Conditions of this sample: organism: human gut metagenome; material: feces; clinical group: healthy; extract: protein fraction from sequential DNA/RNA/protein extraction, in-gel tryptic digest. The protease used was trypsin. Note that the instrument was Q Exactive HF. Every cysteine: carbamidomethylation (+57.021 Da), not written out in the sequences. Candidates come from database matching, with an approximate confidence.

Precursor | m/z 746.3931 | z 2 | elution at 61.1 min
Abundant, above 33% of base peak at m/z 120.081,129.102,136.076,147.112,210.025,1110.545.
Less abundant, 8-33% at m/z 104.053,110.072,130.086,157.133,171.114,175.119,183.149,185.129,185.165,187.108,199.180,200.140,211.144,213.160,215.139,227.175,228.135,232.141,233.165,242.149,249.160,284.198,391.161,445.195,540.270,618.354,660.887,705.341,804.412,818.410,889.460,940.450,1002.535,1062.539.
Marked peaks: [(147.11, "y1"), (705.34, "y7"), (818.41, "y8"), (889.46, "y9"), (1002.54, "y10"), (391.16, "b3"), (129.10, "y1-18"), (130.09, "y1-17"), (242.15, "int. AIG"), (284.20, "int. VLA"), (120.08, "immonium F")]
Call: FDQVLAIGEEGSVK
Certainty: probable
Other contenders: n/a
Modified residues: none; Formula: C66H106N16O23; Theoretical neutral mass: 1490.7617 Da; Mass error: +6.7 ppm; Explained intensity: 32%; Cleavages seen: 6 of 13; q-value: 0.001; Neutral mass: 1490.772 Da; Residues the ladder does not order: F1-Q3, G8-V13